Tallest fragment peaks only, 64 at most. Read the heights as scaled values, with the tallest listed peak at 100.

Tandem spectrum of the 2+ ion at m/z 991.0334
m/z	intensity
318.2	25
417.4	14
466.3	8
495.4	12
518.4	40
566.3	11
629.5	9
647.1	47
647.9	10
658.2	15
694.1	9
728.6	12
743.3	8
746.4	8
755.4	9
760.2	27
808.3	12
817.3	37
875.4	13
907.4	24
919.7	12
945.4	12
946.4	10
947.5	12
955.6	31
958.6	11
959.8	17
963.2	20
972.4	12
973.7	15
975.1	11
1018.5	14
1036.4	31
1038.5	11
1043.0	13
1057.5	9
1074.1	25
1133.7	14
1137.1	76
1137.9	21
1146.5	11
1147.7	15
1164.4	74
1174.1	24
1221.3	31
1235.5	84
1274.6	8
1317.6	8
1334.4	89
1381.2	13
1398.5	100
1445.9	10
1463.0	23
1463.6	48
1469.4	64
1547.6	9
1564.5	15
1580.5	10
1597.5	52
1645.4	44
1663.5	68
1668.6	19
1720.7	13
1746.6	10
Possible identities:
  AQLAQAYAQEFLETVGNK, 99%
Modified residues: none | Elemental formula: C88H137N23O29 | Monoisotopic mass: 1979.9953 Da | Precursor error: +28.8 ppm | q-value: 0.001 | Neutral mass: 1980.052 Da | Order not fixed by the main ion series: Q2-L3, N17-K18
Labelled peaks:
y3	318.2
y5 or y9^2+	518.4
y6	647.1
b7	746.4
y7	760.2
b8	817.3
y8	907.4
b9	945.4
y17^2+	955.6
y9	1036.4
b10	1074.1
y10	1164.4
b11	1221.3
y11	1235.5
b12-NH3	1317.6
b12	1334.4
y12	1398.5
b13	1463.6
y13	1469.4
b14-NH3	1547.6
b14	1564.5
y14	1597.5
b15	1663.5
y15	1668.6
b16	1720.7

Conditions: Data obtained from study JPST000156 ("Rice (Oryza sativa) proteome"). The sample is from Oryza sativa. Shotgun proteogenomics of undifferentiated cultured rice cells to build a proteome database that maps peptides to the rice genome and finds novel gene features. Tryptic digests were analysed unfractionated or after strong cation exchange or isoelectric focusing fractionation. Experimental condition: material: undifferentiated cultured cells; extract: tryptic digest; fraction: SCX fraction 5. Peptides were produced with trypsin as the protease. For these measurements the instrument was LTQ Orbitrap. Fragment m/z values are accurate only to about 0.5.